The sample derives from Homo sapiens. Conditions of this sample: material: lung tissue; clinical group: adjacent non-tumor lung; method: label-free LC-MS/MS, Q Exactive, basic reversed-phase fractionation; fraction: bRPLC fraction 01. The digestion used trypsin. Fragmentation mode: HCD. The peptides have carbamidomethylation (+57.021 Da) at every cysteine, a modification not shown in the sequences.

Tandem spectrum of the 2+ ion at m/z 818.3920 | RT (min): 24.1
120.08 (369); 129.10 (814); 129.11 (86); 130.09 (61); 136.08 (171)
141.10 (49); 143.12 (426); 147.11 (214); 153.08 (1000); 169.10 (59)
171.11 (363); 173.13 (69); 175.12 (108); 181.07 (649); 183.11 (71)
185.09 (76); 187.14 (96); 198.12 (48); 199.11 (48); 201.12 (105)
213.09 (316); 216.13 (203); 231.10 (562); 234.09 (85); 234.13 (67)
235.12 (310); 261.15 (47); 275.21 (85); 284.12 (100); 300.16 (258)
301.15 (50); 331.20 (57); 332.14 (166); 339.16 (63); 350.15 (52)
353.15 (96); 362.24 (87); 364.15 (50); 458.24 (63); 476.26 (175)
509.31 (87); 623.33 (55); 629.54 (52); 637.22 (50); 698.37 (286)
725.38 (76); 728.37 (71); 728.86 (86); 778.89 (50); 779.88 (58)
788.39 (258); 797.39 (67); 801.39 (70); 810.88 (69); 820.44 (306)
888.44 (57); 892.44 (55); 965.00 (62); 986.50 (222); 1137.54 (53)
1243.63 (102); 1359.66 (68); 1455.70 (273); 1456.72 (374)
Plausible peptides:
1. [Carbamyl]-HPDASVNFSEFSKK | 0.99
Elemental formula: C72H106N20O24; Backbone bonds with an ion: 8 of 13; From protein: High mobility group protein B1 (HMGB1, P09429); Protein's organism: Homo sapiens; Observed mass: 1634.769 Da; Stretches of unproven order: P2-D3, A4-V6, N7-F8, S9-E10
Labelled peaks: 153.08: a1, 129.10: y1-H2O, 181.07: b1, 120.08: immonium F, 1455.70: y13, 986.50: y8, 147.11: y1, 1243.63: y11, 284.12: int. PDA, 362.24: y3, 509.31: y4, 728.86: y13^2+i, 275.21: y2, 725.38: y6, 728.37: y13^2, 130.09: y1-NH3, 301.15: int. SVN